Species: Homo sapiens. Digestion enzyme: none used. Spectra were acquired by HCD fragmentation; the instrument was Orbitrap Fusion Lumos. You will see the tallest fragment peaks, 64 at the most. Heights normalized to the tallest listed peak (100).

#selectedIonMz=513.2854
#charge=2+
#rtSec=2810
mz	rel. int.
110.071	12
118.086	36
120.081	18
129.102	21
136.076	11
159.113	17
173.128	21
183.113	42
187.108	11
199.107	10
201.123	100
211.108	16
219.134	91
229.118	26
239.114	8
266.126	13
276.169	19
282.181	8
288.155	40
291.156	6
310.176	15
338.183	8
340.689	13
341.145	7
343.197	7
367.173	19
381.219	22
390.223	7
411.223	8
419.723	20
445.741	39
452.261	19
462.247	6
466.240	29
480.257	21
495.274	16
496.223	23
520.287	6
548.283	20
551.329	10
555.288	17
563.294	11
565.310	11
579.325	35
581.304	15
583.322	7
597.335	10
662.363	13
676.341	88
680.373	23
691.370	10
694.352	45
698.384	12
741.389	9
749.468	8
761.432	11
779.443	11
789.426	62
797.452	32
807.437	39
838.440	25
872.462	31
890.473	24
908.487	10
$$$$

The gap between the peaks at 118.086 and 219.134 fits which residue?
Gap of 101.048 observed, consistent with residue mass 101.048 for threonine (T).

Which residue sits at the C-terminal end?
V (valine).

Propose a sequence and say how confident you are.
EVVTHQITV (confident)

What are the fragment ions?
| m/z | ion |
|---|---|
| 110.071 | imm H |
| 118.086 | y1 |
| 201.123 | a2 |
| 211.108 | b2-H2O |
| 219.134 | y2 |
| 229.118 | b2 |
| 239.114 | internal TH |
| 266.126 | internal HQ |
| 310.176 | b3-H2O |
| 338.183 | internal VTH |
| 340.689 | y6-H2O++ |
| 343.197 | internal QIT |
| 367.173 | internal THQ |
| 390.223 | y7-H2O++ |
| 411.223 | b4-H2O |
| 445.741 | b8-H2O++ |
| 466.240 | internal VTHQ |
| 480.257 | internal THQI |
| 548.283 | b5-H2O |
| 579.325 | y5-H2O |
| 597.335 | y5 |
| 676.341 | b6-H2O |
| 680.373 | y6-H2O |
| 694.352 | b6 |
| 698.384 | y6 |
| 779.443 | y7-H2O |
| 789.426 | b7-H2O |
| 797.452 | y7 |
| 807.437 | b7 |
| 890.473 | b8-H2O |
| 908.487 | b8 |